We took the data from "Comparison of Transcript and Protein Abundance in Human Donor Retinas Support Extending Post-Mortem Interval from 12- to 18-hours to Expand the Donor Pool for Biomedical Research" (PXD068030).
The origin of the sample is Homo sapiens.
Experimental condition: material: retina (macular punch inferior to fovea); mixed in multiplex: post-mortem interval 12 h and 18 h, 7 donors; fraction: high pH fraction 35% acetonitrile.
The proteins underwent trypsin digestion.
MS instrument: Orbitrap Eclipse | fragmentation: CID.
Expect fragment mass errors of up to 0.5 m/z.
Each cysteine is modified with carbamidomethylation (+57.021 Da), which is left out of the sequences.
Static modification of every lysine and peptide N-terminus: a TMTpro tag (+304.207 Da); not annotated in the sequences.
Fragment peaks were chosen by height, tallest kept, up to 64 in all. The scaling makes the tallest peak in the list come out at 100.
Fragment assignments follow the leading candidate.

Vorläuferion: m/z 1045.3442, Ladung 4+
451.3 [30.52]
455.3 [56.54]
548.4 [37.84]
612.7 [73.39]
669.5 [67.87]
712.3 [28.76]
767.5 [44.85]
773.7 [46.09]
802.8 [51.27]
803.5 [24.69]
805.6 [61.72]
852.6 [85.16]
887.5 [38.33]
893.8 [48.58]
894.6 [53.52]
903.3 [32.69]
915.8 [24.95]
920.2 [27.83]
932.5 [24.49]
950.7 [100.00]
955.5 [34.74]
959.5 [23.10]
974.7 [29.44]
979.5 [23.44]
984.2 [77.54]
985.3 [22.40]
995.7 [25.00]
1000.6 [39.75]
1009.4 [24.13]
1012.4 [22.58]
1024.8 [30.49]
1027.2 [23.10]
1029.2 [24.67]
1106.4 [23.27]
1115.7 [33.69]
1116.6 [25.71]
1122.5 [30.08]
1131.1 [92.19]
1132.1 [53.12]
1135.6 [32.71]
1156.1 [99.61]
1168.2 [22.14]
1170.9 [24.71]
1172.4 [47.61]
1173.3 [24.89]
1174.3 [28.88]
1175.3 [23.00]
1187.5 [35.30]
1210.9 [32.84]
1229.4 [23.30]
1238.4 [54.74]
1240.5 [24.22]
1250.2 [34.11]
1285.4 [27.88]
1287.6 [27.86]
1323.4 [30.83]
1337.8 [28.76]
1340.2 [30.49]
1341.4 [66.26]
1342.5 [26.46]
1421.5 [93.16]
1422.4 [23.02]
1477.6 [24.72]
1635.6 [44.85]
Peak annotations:
451.3,y(1) +K
548.4,y(2) +P
805.6,y(9)^2
920.2,y(11)^2 +ND
955.5,y(12)^2 +A
984.2,y(13)^2 +G
1131.1,y(15)^2 +FF
1187.5,y(16)^2 +I
1238.4,y(17)^2 +T
1287.6,y(18)^2 +V
1323.4,y(19)^2 +A
915.8,y(20)^3 +V
1421.5,y(21)^2 +P
1477.6,y(22)^2 +I
1635.6,y(25)^2 +SLD
455.3,b(3)^2 +KGN(+0.98)
1337.8,b(7)
669.5,b(7)^2
767.5,b(9)^2 +PV
803.5,b(10)^2 +A
852.6,b(11)^2 +V
903.3,b(12)^2 +T
959.5,b(13)^2 +I
1135.6,b(16)^2 +FFG
1170.9,b(17)^2 +A
1285.4,b(19)^2 +ND
1229.4,y(17)-H2O^2
979.5,b(4)-NH3
Best candidate: KGN(+0.98)SLDIPVAVTIFFGANDSALKDENPK (very likely, 95%)
Modifications: deamidation on N3
Chemical formula: C164[13C]28H309N37[15N]8O56
Precursor error: +1.4 ppm
Bond coverage: 15 of 27
Measured neutral mass: 4177.348 Da
Stretches of unproven order: K1-N3, S4-D6, N18-D19, S20-N26